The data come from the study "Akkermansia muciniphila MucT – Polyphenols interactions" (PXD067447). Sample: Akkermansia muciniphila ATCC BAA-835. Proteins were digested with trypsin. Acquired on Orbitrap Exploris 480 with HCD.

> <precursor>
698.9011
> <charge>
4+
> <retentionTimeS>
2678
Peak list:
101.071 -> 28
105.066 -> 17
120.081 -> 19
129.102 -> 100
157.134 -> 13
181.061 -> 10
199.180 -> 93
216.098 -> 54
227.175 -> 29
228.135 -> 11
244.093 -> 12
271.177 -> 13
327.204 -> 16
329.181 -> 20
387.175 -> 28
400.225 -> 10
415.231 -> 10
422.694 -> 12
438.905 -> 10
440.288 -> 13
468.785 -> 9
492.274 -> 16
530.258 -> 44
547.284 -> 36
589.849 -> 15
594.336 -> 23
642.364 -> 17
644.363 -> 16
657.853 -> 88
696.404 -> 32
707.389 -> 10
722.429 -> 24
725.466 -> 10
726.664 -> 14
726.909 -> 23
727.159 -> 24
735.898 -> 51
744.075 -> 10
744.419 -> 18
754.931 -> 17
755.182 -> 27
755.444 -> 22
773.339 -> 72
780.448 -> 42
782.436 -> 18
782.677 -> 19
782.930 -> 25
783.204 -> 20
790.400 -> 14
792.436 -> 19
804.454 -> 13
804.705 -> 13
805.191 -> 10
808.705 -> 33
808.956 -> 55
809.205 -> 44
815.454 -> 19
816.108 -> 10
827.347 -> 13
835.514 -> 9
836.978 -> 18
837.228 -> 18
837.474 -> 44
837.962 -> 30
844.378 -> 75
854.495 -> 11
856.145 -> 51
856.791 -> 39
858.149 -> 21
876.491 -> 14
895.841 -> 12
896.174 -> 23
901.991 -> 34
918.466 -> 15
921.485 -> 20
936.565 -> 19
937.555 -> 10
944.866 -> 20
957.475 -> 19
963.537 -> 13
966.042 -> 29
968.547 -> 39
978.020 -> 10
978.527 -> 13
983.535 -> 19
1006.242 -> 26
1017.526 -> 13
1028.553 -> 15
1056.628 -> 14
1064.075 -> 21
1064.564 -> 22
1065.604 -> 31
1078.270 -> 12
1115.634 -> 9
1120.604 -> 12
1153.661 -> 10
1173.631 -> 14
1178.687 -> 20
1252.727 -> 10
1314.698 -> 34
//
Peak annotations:
ion	m/z
y7	918.466
y8	1017.526
y11	1314.698
y11^2+	657.853
y11^3+	438.905
y12^2+	707.389
y13^2+	735.898
y14^2+	792.436
y16^2+	921.485
y17^2+	978.020
y18^2+	1028.553
y19^2+	1064.075
y20^2+	1120.604
y23^3+	856.145
b2	227.175
y6-NH3	773.339
y6-NH3^2+	387.175
a2	199.180
int. PTK	327.204
int. IPTK	440.288
Imm-F	120.081
y17^2+ isotope	978.527
Best candidate: LIPTKIATLEELGVPTVVKEFAHMR - 0.99
Modified residues: none
Chemical formula: C128H214N32O35S
Calculated monoisotopic mass: 2791.5670 Da
Matched intensity: 27%
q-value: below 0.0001
Organism: Akkermansia muciniphila
Measured neutral mass: 2791.575 Da
Stretches of unproven order: P3-K5, P15-V17, K19-R25